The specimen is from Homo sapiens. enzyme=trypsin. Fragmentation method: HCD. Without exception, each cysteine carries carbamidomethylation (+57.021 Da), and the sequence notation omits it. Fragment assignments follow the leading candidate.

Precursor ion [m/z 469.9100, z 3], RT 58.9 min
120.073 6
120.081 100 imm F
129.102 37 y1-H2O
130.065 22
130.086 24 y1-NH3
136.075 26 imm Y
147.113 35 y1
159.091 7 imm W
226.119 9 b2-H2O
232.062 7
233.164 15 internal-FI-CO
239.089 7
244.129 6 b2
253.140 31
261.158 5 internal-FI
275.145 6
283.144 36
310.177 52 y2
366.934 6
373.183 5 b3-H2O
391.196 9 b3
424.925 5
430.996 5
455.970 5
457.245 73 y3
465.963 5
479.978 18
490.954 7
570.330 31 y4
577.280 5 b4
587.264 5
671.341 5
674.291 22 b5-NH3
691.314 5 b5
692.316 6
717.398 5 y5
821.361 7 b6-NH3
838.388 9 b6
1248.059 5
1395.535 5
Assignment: DKFWNFIFYK
Probability correct: 0.99
Other contenders: none close
Modified residues: none | Formula: C73H94N14O15 | Error: +4.2 ppm | Matched intensity: 72% | Source protein: E3 ubiquitin-protein ligase AMFR (AMFR, Q9UKV5) | Taxon: Homo sapiens